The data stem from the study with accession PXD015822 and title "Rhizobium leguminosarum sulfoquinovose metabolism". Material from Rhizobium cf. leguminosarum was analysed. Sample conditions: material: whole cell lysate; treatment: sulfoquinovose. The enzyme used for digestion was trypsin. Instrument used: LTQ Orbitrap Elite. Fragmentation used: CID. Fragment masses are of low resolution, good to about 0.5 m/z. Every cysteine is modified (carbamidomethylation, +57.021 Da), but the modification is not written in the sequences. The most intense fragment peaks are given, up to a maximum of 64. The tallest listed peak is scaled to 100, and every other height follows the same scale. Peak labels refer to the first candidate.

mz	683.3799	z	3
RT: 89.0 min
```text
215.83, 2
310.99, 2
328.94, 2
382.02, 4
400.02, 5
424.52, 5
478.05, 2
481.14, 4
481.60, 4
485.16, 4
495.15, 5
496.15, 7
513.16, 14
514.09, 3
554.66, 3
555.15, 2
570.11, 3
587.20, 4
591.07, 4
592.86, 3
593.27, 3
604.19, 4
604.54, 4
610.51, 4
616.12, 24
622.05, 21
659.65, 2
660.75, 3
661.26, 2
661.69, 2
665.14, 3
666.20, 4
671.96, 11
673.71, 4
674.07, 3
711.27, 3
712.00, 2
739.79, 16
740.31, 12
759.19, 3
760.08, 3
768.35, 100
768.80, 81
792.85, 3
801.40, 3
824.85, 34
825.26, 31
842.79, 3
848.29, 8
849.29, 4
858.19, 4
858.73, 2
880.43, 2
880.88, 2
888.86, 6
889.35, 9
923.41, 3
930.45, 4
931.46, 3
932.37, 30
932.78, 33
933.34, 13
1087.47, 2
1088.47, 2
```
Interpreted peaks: y7 (848.29); y9^2 (554.66); y10^2 (604.19); y11^2 (660.75); y13^2 (739.79); y14^2 (768.35); y15^2 (824.85); y16^2 (889.35); y17^2 (932.78); y17^3 (622.05); b4 (400.02); b5 (513.16); b6 (570.11); b11 (1087.47); y17-18^3 (616.12); b5-18 (495.15); b5-17 (496.15); b5 iso1 (514.09); y7 iso1 (849.29)
ID: ALSQIGGTLVFLPHNPLDR
Est. probability: 0.99
Error: -1.8 ppm
Intensity explained: 50%
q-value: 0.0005
Observed mass: 2047.118 Da
Order taken from the database: A1-L2, G7-T8, P13-R19